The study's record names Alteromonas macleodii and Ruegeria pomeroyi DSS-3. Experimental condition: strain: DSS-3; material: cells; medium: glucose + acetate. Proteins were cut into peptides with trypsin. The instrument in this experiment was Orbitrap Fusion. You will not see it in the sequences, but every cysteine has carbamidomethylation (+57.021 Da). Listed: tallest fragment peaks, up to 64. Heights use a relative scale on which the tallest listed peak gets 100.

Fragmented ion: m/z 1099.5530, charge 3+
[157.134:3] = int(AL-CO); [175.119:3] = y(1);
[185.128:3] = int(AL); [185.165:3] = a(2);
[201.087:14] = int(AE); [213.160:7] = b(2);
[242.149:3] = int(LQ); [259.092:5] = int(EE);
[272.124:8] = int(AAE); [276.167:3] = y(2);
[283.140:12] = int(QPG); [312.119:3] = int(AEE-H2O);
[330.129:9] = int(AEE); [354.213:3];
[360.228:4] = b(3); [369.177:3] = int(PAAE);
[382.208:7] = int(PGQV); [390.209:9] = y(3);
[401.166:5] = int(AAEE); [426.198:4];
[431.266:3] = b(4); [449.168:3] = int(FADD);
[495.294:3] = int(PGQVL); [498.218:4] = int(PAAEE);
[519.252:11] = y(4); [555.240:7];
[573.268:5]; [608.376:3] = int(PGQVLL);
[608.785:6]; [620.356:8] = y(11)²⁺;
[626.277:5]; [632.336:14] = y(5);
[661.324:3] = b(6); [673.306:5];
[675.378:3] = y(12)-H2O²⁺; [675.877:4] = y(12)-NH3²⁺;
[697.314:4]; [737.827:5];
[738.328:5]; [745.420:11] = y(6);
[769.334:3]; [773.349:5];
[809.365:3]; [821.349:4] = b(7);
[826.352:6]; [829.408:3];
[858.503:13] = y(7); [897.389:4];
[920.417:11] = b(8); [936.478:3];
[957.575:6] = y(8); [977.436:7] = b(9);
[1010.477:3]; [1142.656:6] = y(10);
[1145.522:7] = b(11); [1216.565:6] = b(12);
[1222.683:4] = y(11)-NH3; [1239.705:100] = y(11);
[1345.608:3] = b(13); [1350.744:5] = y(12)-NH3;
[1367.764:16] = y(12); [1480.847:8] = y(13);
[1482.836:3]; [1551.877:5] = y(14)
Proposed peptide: VLFADDCVGPAAEEAAEALQPGQVLLLENTR [99%]
Calculated mass: 3295.6395 Da
Matched intensity: 82%
Bond coverage: 23 of 30
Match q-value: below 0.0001
Protein's organism: Ruegeria pomeroyi
Neutral mass: 3295.637 Da